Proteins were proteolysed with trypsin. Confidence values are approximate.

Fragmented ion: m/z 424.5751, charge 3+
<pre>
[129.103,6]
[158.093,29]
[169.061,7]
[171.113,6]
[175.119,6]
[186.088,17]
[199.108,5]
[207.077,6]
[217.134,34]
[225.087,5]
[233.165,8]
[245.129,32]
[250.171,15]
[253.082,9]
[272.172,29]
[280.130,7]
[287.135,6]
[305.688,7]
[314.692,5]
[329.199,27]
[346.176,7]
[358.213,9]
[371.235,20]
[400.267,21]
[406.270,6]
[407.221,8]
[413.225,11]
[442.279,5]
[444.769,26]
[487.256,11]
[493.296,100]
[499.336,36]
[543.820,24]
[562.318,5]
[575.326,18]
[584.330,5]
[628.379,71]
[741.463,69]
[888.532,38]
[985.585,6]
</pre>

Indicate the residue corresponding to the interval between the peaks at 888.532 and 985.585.
The residue matching the gap of 97.053 is proline (P), residue mass 97.053.

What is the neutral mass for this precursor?
1270.703 Da, found by subtracting 1.00728 from the m/z and multiplying the difference by 3.

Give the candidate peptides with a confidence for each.
#1 NATPFIEVKPR (confidence 99%)

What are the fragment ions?
y1 175.119, y2 272.172, y3 400.267, y4 499.336, y4 2+ 250.171, y5 628.379, y5 2+ 314.692, y6 741.463, y6 2+ 371.235, y7 888.532, y7 2+ 444.769, y8 985.585, y8 2+ 493.296, y8 3+ 329.199, y9 2+ 543.820, b2 186.088, b3 287.135, y5-H2O 2+ 305.688, b2-NH3 169.061, a2 158.093, internal TP-CO 171.113, internal TP 199.108, internal PF-CO 217.134, internal PF 245.129, internal TPF 346.176, internal PFI 358.213, internal PFIE 487.256